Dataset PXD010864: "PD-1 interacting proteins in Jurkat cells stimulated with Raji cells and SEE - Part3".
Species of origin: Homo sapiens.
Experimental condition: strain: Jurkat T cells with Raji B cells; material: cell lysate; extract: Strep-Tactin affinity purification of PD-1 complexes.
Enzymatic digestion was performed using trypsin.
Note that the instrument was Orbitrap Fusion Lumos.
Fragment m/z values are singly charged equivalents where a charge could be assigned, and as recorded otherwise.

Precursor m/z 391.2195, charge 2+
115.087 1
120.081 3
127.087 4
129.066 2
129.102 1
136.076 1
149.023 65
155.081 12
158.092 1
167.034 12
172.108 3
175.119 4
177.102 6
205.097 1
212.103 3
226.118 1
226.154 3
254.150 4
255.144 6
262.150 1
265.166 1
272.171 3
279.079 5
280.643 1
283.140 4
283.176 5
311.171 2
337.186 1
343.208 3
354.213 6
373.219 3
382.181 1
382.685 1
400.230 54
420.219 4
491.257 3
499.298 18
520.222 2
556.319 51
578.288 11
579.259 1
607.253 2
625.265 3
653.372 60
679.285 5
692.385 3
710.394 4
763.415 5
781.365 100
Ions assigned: 175.119 y1 +R; 272.171 y2 +P; 343.208 y3 +A; 400.230 y4 +G; 499.298 y5 +V; 556.319 y6 +G; 653.372 y7 +P; 710.394 y8 +G; 129.066 b2 +AG; 226.118 b3 +P; 283.140 b4 +G; 158.092 y1-NH3; 255.144 y2-NH3; 127.087 int GP-CO; 155.081 int GP; 212.103 int GPG; 254.150 int PGV; 311.171 int GPGV
Candidate: AGPGVGAPR [99%]
Mass error: +0.3 ppm
Matched intensity: 48%
Backbone bonds with an ion: 8 of 8
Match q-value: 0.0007
Protein's organism: Homo sapiens
Measured neutral mass: 780.424 Da